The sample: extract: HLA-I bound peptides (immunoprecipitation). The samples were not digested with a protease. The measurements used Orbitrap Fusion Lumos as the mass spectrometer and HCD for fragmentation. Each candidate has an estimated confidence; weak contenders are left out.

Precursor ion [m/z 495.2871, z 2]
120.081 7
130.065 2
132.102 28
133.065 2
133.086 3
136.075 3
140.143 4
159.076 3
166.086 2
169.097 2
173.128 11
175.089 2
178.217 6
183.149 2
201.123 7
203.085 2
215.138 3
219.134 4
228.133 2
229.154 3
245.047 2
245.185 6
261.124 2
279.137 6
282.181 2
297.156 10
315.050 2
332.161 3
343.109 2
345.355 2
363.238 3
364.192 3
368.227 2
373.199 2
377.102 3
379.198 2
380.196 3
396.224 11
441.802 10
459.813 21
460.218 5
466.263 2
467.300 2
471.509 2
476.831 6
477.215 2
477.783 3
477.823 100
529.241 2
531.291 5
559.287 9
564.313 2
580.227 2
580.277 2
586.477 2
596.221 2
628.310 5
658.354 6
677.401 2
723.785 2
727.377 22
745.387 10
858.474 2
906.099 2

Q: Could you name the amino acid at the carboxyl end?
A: That is leucine or isoleucine (L/I).

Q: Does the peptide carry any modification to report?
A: No, there is none to report.

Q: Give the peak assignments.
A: y1 132.102, y2 245.185, b2 261.124, b3 332.161, b4 460.218, b5 559.287, b6 658.354, b7 745.387, b8 858.474, b7-H2O 727.377, a5 531.291, int PAQ 297.156, int PAQV 396.224, imm(Y) 136.075

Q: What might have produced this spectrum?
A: YPAQVVSLI (very high, 99%)

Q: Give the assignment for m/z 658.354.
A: The ion observed at m/z 658.354 is b6. It represents the first 6 residues (YPAQVV), charge 1+.

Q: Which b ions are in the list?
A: b2, b3, b4, b5, b6, b7 and b8.